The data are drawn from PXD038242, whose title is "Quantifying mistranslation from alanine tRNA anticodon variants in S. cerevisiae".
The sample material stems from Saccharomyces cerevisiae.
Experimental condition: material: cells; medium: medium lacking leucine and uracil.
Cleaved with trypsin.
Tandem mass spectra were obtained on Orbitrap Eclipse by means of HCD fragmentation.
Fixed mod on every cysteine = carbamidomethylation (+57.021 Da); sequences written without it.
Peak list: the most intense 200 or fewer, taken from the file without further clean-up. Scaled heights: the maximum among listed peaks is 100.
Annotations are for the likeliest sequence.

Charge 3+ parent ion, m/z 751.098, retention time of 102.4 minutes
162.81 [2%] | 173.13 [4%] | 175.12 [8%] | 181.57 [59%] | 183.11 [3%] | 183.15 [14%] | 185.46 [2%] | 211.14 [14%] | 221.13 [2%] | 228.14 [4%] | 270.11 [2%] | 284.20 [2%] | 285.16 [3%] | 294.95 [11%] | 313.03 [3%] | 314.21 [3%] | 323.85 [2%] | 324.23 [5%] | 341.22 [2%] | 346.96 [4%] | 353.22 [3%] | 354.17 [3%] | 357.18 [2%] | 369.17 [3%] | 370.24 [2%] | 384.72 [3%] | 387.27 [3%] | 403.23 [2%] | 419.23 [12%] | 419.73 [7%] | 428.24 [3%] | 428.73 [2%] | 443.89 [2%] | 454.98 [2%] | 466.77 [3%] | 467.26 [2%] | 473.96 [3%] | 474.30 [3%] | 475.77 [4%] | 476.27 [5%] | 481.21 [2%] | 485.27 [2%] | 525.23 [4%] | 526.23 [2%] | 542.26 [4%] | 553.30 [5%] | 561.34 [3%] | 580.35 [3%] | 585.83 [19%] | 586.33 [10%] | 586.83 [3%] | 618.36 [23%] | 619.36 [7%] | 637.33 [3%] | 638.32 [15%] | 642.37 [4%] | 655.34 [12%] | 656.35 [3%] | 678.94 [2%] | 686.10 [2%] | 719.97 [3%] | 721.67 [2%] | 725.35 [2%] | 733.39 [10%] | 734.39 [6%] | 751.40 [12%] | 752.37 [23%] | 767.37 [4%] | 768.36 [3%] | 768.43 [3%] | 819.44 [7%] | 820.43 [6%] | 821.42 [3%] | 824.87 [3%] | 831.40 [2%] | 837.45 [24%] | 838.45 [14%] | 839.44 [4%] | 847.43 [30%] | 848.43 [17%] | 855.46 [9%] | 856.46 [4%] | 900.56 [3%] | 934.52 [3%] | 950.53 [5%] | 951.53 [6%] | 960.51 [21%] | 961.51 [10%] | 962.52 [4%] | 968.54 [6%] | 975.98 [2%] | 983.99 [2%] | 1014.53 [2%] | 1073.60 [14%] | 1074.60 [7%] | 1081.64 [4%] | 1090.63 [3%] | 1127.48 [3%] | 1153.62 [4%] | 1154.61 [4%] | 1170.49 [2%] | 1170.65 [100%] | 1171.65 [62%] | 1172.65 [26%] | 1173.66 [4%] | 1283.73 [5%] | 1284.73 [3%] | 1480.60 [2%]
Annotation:
y1 +R 175.12
y3 +LV 387.27
y4 +S 474.30
y5 +S 561.34
y6 +G 618.36
y7 +D 733.39
y8 +N 847.43
y9 +I 960.51
y10 +L 1073.60
y11 +P 1170.65
y11^2+ 585.83
y12 +L 1283.73
y12^2+ 642.37
b5 542.26
b6 +L 655.34
b7 +I 768.43
b8 +S 855.46
b9 +I 968.54
b10 +L 1081.64
y3-NH3 370.24
y11-NH3 1153.62
b3-NH3 354.17
b5-NH3 525.23
b6-H2O 637.33
b6-NH3 638.32
b8-H2O 837.45
b9-H2O 950.53
b9-NH3 951.53
internal LP-CO 183.15
internal LP 211.14
internal NL 228.14
internal IGN 285.16
internal LIS 314.21
internal ILP 324.23
internal NLI 341.22
internal PLIND 553.30
b5-NH3 M+1 526.23
y11^2+ M+1 586.33
y11^2+ M+2 586.83
y6 M+1 619.36
b6 M+1 656.35
y7 M+1 734.39
b8-H2O M+1 838.45
b8-H2O M+2 839.44
y8 M+1 848.43
b8 M+1 856.46
y9 M+1 961.51
y9 M+2 962.52
y10 M+1 1074.60
y11-NH3 M+1 1154.61
y11 M+1 1171.65
y11 M+2 1172.65
y11 M+3 1173.66
y12 M+1 1284.73
Interpretation: QEIGNLISILPLINDGSSLVR
Probability correct: 0.99
Mods: none
Formula: C99H171N27O32
Intensity explained: 69%
Cleavages seen: 15 of 20
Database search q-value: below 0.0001
Protein: Target of rapamycin complex 1 subunit KOG1 (KOG1, P38873)
Position in protein: 889-909
Observed mass: 2250.272 Da
Order taken from the database: Q1-N5, L19-V20